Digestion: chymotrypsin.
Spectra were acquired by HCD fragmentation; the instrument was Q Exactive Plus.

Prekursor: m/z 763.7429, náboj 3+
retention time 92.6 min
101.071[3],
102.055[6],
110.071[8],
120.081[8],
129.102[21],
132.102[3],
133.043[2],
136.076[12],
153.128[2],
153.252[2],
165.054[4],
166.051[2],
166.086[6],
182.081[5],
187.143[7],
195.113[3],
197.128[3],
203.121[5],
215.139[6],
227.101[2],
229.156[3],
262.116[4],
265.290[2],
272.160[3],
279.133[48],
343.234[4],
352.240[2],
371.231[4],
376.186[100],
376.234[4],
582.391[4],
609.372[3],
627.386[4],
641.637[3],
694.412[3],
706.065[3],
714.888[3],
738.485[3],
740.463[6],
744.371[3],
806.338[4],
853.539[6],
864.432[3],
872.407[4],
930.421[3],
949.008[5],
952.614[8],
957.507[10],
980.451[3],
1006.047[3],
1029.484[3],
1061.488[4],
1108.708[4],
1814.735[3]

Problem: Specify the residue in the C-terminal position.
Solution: Tyrosine, Y.

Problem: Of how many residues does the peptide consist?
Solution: Residue count: 21.

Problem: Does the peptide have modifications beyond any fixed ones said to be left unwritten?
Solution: None.

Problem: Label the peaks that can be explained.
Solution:
182.081,y1
279.133,y2
376.186,y3
215.139,b2
272.160,b3
371.231,b4
627.386,b6
740.463,b7
853.539,b8
952.614,b9
1108.708,b11
1006.047,b19^2
197.128,b2-18
609.372,b6-18
949.008,b18-17^2
187.143,a2
343.234,a4
195.113,internal-PP
227.101,internal-EP
101.071,imm. Q
102.055,imm. E
136.076,imm. Y

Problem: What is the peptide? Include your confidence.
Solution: TLGVKQLIVGVNKMDSTEPPY (prob. 99%)

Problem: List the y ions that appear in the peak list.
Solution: y1, y2 and y3.

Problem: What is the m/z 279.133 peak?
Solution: m/z 279.133 is assigned as y2, that is, the last 2 residues (PY), charge 1+.